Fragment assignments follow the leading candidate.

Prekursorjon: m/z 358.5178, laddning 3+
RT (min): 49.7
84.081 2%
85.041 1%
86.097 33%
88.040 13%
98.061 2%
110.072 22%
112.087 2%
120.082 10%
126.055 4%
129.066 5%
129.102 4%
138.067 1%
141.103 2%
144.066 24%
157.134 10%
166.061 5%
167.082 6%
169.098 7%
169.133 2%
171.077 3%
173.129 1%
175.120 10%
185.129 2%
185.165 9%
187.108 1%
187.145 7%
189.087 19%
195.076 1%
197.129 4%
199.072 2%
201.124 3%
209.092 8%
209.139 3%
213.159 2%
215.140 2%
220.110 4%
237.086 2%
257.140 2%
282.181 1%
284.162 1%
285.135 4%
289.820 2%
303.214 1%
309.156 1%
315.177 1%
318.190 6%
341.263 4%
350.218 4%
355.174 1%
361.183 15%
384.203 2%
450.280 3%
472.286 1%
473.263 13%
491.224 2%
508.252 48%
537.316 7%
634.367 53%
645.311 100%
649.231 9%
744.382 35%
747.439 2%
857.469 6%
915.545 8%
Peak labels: 175.120 y1 | 361.183 y3 | 508.252 y4 | 645.311 y5 | 744.382 y6 | 857.469 y7 | 491.224 y4-NH3 | 199.072 b2-H2O | 88.040 a1 | 189.087 a2 | 185.165 IV-CO internal | 187.145 TI-CO internal | 197.129 TI-H2O internal | 213.159 IV internal | 215.140 TI internal | 257.140 HF-CO internal | 285.135 HF internal | 350.218 IVH internal | 384.203 VHF internal | 86.097 L/I immonium | 110.072 H immonium | 112.087 R-NH3 immonium | 120.082 F immonium
Matches:
1. DTIVHFGER: 99%
Mass error: +1.3 ppm; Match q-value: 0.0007; Protein's organism: Homo sapiens; Measured neutral mass: 1072.532 Da; Order not shown by the fragments: D1-T2, G7-E8

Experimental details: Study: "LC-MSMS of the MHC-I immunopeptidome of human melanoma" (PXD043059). Sample from Homo sapiens. Conditions of this sample: extract: MHC class I immunoprecipitated peptides. The peptides went into the measurement without being digested by a protease. Instrument of acquisition: orbitrap.